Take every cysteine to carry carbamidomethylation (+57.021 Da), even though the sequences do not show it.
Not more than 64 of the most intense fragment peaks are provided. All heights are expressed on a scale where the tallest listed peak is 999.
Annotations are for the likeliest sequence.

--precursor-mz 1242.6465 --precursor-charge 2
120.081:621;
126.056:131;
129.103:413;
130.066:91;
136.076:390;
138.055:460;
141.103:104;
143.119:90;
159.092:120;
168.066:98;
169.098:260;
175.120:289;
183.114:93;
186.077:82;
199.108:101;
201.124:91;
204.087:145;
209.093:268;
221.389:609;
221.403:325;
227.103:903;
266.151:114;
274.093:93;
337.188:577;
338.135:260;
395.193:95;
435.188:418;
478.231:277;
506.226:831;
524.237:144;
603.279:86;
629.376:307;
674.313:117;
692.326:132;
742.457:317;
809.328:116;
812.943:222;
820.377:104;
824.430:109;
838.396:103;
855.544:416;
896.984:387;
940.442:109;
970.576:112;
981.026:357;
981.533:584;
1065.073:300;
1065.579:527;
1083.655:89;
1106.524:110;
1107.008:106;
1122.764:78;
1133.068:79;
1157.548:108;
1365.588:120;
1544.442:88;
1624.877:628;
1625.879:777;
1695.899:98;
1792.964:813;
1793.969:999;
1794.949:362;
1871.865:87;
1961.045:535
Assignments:
| m/z | ion |
|---|---|
| 175.120 | y1 +R |
| 629.376 | y6 |
| 742.457 | y7 +L |
| 855.544 | y8 +I |
| 970.576 | y9 +D |
| 1083.655 | y10 +L |
| 1624.877 | y14 |
| 812.943 | y14++ |
| 1695.899 | y15 +A |
| 1792.964 | y16 +P |
| 896.984 | y16++ |
| 1961.045 | y18 +PA |
| 981.026 | y18++ |
| 1065.073 | y20++ +PA |
| 227.103 | b2 +EP |
| 524.237 | b5 +EPA |
| 692.326 | b7 +PA |
| 209.093 | b2-H2O |
| 338.135 | b3-H2O |
| 435.188 | b4-H2O |
| 506.226 | b5-H2O |
| 603.279 | b6-H2O |
| 674.313 | b7-H2O |
| 199.108 | a2 |
| 141.103 | internal PA-CO |
| 169.098 | internal PA |
| 266.151 | internal PAP |
| 337.188 | internal PAPA |
| 395.193 | internal PEPA |
| 159.092 | imm W |
| 981.533 | y18++ isotope |
| 1065.579 | y20++ isotope |
| 1625.879 | y14 isotope |
| 1793.969 | y16 isotope |
What it could be: {"EPEPAPAPAPEEWLDILGNGLLR": "firm"}
Calculated mass: 2483.2696 Da
Bonds covered: 12 of 22
From protein: Peptidyl-prolyl cis-trans isomerase FKBP8 (FKBP8, Q14318)
Position in protein: 81-103
Neutral mass: 2483.278 Da
Order not fixed by the main ion series: E1-P2, P4-A5, P6-A7, P10-W13, G18-L22

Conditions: The origin of the sample is Homo sapiens. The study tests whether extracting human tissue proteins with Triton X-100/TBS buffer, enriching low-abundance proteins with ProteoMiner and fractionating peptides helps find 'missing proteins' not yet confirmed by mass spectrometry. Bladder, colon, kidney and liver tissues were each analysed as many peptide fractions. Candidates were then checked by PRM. Conditions of this sample: material: bladder tissue; method: LC-MS/MS, Q Exactive HF. Fragmentation: HCD.